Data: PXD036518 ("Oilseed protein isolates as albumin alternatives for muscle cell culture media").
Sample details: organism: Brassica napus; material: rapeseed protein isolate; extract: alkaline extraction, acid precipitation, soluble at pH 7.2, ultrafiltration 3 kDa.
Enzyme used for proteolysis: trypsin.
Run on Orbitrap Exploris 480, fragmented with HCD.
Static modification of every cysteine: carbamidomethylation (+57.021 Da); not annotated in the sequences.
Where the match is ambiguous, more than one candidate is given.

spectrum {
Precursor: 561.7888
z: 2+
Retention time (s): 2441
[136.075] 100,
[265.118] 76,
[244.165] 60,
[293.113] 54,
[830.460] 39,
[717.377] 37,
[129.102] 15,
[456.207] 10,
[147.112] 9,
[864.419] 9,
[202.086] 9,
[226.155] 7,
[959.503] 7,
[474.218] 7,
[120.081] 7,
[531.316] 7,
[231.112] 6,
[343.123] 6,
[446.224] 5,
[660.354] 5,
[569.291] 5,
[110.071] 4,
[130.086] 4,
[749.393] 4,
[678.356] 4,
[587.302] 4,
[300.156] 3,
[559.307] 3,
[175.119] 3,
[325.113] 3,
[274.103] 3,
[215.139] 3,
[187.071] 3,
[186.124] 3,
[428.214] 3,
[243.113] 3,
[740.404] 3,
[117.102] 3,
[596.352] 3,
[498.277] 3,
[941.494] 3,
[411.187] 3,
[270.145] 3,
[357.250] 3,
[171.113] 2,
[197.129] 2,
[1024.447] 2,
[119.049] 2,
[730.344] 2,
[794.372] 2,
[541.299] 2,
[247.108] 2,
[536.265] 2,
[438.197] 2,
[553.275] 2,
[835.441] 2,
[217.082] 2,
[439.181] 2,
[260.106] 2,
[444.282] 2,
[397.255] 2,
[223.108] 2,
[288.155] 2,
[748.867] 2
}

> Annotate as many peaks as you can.
y1 at 147.112 | y2 at 244.165 | y3 at 357.250 | y4 at 444.282 | y5 at 531.316 | y6 at 660.354 | y7 at 717.377 | y8 at 830.460 | y9 at 959.503 | b2 at 293.113 | y1-H2O at 129.102 | y1-NH3 at 130.086 | y2-H2O at 226.155 | y9-H2O at 941.494 | a2 at 265.118 | prec-NH3++ at 553.275 | IG internal at 171.113 | GE internal at 187.071 | ES internal at 217.082 | SSI-H2O internal at 270.145 | GES internal at 274.103 | SSI internal at 288.155 | EIG internal at 300.156 | Imm-Y at 136.075

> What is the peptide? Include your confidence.
YEIGESSIPK
Confidence: 99%